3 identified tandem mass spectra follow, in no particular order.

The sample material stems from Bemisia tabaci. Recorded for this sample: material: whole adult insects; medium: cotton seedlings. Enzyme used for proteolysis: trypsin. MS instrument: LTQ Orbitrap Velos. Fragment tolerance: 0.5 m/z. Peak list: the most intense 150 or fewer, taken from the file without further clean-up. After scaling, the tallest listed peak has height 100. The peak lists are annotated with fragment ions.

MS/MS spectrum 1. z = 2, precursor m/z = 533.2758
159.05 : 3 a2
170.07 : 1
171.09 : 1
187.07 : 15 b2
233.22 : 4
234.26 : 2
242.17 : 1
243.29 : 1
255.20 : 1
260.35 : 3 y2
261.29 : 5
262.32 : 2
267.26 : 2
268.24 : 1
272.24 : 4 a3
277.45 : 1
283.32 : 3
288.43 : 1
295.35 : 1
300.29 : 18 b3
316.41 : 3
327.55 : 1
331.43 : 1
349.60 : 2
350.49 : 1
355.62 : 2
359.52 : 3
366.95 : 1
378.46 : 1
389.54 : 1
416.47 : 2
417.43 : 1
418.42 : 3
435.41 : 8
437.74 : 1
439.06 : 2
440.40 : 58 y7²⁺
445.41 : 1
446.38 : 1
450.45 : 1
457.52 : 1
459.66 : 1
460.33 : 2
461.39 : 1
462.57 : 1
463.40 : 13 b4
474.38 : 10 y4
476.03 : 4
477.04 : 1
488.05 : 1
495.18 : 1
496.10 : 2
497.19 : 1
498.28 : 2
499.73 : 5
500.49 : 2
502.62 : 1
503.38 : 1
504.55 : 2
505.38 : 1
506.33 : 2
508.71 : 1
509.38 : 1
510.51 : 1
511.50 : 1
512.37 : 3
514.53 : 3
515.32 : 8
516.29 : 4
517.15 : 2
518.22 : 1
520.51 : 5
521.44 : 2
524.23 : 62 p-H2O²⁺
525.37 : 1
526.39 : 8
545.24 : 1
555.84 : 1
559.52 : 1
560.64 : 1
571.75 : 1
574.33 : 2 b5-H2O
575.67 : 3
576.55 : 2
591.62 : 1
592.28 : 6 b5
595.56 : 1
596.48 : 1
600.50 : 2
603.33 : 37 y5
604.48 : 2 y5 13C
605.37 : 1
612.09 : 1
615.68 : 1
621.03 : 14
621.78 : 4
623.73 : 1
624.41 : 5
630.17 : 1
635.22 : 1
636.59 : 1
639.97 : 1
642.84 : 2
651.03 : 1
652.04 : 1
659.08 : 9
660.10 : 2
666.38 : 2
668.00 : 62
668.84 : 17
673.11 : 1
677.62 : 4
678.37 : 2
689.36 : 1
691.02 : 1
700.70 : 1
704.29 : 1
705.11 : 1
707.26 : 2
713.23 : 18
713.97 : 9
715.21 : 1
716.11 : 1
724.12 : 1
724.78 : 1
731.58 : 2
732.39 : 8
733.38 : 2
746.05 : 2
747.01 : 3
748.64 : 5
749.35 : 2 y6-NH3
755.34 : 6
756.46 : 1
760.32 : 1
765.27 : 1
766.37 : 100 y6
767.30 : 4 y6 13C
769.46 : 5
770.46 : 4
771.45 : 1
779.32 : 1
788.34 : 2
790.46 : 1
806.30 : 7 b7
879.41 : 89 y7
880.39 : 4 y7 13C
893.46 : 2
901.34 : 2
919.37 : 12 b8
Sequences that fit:
1. GELYEDVLK [0.99]

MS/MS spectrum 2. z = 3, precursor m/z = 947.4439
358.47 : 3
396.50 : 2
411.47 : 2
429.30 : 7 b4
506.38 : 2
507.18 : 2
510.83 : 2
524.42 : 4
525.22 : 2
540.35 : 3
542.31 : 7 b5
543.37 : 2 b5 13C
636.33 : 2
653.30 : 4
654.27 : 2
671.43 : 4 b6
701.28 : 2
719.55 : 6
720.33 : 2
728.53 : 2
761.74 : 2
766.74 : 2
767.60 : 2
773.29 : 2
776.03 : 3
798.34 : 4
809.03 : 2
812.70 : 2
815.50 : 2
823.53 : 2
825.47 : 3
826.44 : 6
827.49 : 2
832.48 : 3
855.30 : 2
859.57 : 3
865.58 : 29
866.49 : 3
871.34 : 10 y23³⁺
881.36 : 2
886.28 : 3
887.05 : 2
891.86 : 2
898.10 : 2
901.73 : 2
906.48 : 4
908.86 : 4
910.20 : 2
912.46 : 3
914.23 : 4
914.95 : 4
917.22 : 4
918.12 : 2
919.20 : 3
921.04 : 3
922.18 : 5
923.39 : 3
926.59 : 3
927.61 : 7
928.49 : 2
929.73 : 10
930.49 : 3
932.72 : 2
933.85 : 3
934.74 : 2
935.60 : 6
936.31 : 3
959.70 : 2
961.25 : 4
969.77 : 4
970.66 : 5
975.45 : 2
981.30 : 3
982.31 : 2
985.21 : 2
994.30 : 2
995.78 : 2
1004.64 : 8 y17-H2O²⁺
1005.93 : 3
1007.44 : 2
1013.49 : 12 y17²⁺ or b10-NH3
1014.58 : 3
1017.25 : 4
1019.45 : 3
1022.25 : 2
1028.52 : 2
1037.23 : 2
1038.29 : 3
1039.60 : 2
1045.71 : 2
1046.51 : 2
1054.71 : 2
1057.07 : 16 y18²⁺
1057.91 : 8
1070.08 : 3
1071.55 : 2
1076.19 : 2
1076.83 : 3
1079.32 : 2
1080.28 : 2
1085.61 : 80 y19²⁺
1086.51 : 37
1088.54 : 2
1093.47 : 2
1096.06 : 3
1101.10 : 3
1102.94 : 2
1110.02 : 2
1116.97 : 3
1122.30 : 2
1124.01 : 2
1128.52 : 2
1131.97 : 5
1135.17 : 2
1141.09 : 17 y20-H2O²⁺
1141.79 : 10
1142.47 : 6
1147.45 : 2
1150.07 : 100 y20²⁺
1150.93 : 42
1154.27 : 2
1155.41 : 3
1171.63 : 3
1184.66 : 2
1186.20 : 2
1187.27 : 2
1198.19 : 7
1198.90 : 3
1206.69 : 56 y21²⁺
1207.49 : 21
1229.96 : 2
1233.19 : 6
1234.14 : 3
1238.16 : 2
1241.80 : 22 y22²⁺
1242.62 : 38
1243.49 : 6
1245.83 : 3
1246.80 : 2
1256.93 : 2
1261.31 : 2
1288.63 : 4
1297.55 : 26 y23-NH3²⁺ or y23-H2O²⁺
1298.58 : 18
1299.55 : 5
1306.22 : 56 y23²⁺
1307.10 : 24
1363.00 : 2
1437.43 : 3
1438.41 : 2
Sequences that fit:
1. TQQAIEGSSQFLIGQVDQHHC[Methylthio]GWPK [0.99]

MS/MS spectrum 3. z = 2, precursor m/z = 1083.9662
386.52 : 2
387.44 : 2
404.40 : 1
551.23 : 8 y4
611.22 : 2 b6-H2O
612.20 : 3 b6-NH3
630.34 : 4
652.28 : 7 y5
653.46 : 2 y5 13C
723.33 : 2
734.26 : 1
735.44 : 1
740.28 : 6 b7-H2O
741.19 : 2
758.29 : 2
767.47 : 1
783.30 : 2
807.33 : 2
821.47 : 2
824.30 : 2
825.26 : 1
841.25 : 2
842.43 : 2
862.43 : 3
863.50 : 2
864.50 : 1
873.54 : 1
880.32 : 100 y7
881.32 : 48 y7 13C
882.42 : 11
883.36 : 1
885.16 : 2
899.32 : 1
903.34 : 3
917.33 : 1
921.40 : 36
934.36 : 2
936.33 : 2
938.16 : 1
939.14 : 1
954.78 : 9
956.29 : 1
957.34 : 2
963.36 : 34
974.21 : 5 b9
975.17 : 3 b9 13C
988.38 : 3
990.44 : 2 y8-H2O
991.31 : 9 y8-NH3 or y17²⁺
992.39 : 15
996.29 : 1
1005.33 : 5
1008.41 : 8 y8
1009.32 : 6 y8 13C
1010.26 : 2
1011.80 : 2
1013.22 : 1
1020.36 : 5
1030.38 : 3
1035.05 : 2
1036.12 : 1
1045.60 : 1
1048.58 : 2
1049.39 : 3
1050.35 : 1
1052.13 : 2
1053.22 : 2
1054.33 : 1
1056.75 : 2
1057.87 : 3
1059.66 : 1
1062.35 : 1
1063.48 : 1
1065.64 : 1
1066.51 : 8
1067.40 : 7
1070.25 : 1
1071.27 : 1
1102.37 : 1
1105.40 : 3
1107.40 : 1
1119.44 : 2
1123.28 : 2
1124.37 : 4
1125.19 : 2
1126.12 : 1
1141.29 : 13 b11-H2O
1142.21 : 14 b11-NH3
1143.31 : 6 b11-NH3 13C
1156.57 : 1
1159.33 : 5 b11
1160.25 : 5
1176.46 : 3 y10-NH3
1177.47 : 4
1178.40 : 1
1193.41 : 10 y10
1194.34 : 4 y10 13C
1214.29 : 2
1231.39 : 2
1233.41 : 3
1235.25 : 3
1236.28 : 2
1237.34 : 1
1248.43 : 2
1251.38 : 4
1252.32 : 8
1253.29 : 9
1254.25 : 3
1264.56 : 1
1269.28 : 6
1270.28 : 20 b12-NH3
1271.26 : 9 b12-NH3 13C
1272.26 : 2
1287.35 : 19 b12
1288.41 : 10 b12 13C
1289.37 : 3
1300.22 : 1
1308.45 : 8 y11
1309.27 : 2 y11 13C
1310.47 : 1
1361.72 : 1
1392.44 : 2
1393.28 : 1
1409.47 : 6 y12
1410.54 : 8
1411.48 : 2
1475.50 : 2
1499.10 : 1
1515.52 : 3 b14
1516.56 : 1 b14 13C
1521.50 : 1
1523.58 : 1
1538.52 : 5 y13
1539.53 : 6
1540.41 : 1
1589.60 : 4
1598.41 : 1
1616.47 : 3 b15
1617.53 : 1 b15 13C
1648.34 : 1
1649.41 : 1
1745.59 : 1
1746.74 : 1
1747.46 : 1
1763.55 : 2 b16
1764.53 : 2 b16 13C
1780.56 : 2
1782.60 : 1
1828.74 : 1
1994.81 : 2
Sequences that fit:
1. EGAENQETDNAQPMTFQEK [0.99]